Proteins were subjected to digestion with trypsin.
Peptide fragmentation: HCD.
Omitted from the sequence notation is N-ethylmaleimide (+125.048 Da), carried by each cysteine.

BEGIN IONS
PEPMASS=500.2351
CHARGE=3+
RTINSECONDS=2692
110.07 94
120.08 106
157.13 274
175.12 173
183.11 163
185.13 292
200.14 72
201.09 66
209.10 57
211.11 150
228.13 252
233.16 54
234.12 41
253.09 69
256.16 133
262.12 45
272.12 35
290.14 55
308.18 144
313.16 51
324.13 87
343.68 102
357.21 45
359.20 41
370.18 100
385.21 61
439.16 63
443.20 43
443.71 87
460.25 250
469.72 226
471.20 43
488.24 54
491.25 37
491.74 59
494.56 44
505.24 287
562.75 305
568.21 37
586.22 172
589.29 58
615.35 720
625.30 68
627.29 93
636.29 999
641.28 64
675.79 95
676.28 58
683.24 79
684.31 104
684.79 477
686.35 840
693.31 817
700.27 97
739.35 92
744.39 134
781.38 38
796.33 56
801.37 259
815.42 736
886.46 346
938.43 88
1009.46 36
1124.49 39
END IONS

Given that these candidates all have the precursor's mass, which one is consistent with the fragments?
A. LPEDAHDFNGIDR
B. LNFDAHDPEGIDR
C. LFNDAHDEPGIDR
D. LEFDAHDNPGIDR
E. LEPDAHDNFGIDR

It's B: LNFDAHDPEGIDR.

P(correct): 0.99
Annotation: 175.12 y1, 290.14 y2, 460.25 y4, 589.29 y5, 686.35 y6, 343.68 y6^2, 801.37 y7, 938.43 y8, 469.72 y8^2, 1009.46 y9, 505.24 y9^2, 1124.49 y10, 562.75 y10^2, 636.29 y11^2, 693.31 y12^2, 228.13 b2, 684.79 y12-17^2, 211.11 b2-17, 796.33 b7-17, 200.14 a2, 494.56 prec-17^3, 209.10 internal AH, 234.12 internal NF-28, 253.09 internal HD, 262.12 internal NF, 324.13 internal DAH, 439.16 internal DAHD, 471.20 internal FDAH, 110.07 immonium H, 120.08 immonium F